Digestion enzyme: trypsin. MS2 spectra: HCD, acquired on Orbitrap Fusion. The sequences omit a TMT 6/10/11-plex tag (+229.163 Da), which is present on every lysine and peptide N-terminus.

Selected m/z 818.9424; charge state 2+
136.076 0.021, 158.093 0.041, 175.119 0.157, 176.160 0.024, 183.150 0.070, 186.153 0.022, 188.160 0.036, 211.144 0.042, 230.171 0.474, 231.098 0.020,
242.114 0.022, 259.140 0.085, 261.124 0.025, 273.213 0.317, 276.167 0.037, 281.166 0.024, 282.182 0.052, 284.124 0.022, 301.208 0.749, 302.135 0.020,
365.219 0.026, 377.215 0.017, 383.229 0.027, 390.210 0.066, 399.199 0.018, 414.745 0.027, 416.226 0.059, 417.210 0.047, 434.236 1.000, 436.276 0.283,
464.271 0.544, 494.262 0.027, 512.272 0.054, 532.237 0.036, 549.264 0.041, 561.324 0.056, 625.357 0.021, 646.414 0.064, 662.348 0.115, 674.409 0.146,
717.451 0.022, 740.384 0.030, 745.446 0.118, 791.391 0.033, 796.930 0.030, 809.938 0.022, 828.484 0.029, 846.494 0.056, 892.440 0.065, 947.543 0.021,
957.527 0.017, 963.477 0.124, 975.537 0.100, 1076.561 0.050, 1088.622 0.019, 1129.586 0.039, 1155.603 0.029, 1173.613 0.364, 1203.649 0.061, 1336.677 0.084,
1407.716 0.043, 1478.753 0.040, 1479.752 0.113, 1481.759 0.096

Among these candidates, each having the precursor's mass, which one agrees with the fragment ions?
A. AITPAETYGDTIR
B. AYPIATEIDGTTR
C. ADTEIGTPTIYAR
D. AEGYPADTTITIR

Option B, AYPIATEIDGTTR. Matches (b and y ions) = 3 for A, 21 for B, 3 for C and 3 for D.

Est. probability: 99%
Assignments: 136.076: imm. Y | 158.093: y1-NH3 | 175.119: y1 | 183.150: internal PI-CO | 211.144: internal PI | 230.171: intact tag | 231.098: internal TE | 259.140: y2-NH3 | 261.124: internal YP | 273.213: a1 | 276.167: y2 | 282.182: internal PIA | 284.124: internal ATE-H2O | 301.208: b1 | 302.135: internal ATE | 377.215: y3 | 383.229: internal PIAT | 416.226: y4-H2O | 417.210: y4-NH3 | 434.236: y4 | 436.276: a2 | 464.271: b2 | 512.272: internal PIATE | 532.237: y5-NH3 | 549.264: y5 | 561.324: b3 | 625.357: internal PIATEI | 646.414: a4 | 662.348: y6 | 674.409: b4 | 717.451: a5 | 745.446: b5 | 791.391: y7 | 809.938: prec-H2O²⁺ | 828.484: b6-H2O | 846.494: b6 | 892.440: y8 | 947.543: a7 | 957.527: b7-H2O | 963.477: y9 | 975.537: b7 | 1076.561: y10 | 1088.622: b8 | 1155.603: y11-H2O | 1173.613: y11 | 1203.649: b9 | 1336.677: y12